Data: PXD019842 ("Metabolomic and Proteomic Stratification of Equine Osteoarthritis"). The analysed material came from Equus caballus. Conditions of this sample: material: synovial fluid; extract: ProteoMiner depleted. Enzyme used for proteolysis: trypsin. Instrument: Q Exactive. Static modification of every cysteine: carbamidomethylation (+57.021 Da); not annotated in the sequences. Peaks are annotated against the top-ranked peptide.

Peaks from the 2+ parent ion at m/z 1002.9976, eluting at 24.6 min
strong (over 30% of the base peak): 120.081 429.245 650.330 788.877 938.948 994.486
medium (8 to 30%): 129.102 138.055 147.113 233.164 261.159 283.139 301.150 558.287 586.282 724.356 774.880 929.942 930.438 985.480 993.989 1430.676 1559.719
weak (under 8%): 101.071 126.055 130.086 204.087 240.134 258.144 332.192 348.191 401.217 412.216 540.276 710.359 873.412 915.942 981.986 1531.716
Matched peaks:
- 147.113: y1
- 332.192: y3
- 429.245: y4
- 558.287: y5
- 873.412: y7
- 650.330: y10++
- 261.159: b2
- 348.191: b3
- 724.356: b12++
- 788.877: b13++
- 929.942: b16++
- 129.102: y1-H2O
- 130.086: y1-NH3
- 258.144: y2-NH3
- 412.216: y4-NH3
- 540.276: y5-H2O
- 401.217: b4-H2O
- 1430.676: b12-NH3
- 1559.719: b13-NH3
- 233.164: a2
- 993.989: precursor-H2O++
- 994.486: precursor-NH3++
- 283.139: internal PGQ
- 101.071: immonium Q
- 120.081: immonium F
- 930.438: b16++ isotope
Peptide: FLSAATDRNRWEEPGQK (confidence 99%)
Molecular formula: C87H133N27O28; Monoisotopic mass: 2003.9813 Da; Cleavages seen: 8 of 16; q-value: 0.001; From protein: Complement C3 (C3, A0A9L0RG95); Precursor neutral mass: 2003.981 Da; Residues whose order the peaks leave open: F1-L2, A4-D7, R8-R10, W11-E12, G15-Q16